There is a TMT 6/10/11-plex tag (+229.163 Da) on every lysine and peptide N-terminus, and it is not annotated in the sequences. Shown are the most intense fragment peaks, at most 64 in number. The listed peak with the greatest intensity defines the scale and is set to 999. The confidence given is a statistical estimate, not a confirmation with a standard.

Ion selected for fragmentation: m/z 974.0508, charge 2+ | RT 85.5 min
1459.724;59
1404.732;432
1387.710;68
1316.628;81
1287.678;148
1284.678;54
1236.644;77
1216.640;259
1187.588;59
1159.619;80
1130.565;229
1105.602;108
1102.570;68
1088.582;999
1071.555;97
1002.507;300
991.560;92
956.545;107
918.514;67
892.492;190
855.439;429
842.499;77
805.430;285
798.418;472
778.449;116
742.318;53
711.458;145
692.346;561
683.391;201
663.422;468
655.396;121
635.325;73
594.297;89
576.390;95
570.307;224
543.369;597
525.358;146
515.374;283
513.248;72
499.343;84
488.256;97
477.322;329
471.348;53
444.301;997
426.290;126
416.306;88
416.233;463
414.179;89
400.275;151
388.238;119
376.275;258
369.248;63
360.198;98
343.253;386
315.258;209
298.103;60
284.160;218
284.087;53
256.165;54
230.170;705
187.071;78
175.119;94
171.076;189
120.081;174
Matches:
* LTVPAMNVNDSVTK, firm
PTMs: only the fixed ones | Chemical formula: C79[13C]8H149N19[15N]2O26S | Theoretical neutral mass: 1946.0912 Da | Error: -2.2 ppm | Taxon: Drosophila melanogaster
Marked peaks: cleaved tag = 230.170 | a1 = 315.258 | b1 = 343.253 | y1 = 376.275 | PAMN internal = 414.179 | a2 = 416.306 | b2-H2O = 426.290 | b2 = 444.301 | y2 = 477.322 | PAMNV internal = 513.248 | a3 = 515.374 | b3-H2O = 525.358 | b3 = 543.369 | y3 = 576.390 | y4 = 663.422 | b5 = 711.458 | y5 = 778.449 | b6 = 842.499 | y6 = 892.492 | b7 = 956.545 | y7 = 991.560 | y8-NH3 = 1088.582 | y8 = 1105.602 | y9 = 1236.644 | b10 = 1284.678 | y11-NH3 = 1387.710 | y11 = 1404.732

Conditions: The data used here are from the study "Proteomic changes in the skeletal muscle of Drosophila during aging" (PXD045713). Derived from Drosophila melanogaster. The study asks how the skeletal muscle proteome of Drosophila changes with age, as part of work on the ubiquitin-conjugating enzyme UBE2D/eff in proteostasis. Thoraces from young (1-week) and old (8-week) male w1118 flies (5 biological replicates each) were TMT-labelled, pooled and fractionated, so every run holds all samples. The sample: run type: fraction series; strain: w1118; material: thorax (skeletal muscle), male; mixed conditions: age 1 week and 8 weeks; fraction: 3. Enzymatic digestion was performed using trypsin. Instrument: Orbitrap Fusion (fragmentation by HCD).